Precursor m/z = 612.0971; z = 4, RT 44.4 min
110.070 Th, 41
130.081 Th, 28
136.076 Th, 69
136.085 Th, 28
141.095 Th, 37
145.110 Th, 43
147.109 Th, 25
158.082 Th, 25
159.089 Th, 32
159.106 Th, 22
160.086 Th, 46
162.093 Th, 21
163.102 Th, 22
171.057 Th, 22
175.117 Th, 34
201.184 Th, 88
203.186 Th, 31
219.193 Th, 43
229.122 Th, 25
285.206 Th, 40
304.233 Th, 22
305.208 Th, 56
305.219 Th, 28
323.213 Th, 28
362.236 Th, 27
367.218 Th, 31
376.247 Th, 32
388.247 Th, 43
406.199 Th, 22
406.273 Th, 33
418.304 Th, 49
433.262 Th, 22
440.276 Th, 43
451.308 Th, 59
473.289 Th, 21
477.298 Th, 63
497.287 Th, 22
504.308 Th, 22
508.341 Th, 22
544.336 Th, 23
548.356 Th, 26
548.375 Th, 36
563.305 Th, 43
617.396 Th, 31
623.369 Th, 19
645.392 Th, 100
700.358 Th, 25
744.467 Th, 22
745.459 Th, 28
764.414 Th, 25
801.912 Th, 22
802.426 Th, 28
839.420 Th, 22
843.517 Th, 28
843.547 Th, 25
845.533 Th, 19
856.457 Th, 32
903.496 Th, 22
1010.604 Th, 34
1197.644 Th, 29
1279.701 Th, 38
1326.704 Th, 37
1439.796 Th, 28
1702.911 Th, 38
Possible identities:
  (itraq8)-TAPAVVYIEILDRHPFSGR 99%
Chemical formula: C105[13C]7H177N30[15N]O30
Mass error: +4.5 ppm
Intensity explained: 28%
Bond coverage: 10 of 18
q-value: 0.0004
Protein match: Serine protease HTRA2, mitochondrial (Htra2, Q9JIY5)
Protein positions: 157-175
Taxon: Mus musculus
Ion assignments: y1 = 175.117, y6 = 700.358, y7 = 856.457, y10 = 1197.644, y11 = 1326.704, y12 = 1439.796, y13^2 = 801.912, b2 = 477.298, b4 = 645.392, b5 = 744.467, b6 = 843.517, y7-NH3 = 839.420, a4 = 617.396, int. YIE = 406.199, H immonium = 110.070, Y immonium = 136.076

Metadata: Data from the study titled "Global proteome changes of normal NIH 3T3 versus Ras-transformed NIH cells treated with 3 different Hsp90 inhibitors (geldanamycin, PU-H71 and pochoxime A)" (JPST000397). Sample organism: Mus musculus. Recorded for this sample: material: cultured fibroblast cells; time: 24 h treatment; medium: DMEM with 10% fetal bovine serum; mixed in run: normal NIH-3T3 and Ras-transformed NIH-3T3 cells treated with vehicle (DMSO), geldanamycin, PU-H71 or pochoxime A. Protein cleavage by trypsin. The peptides were measured on TripleTOF 5600.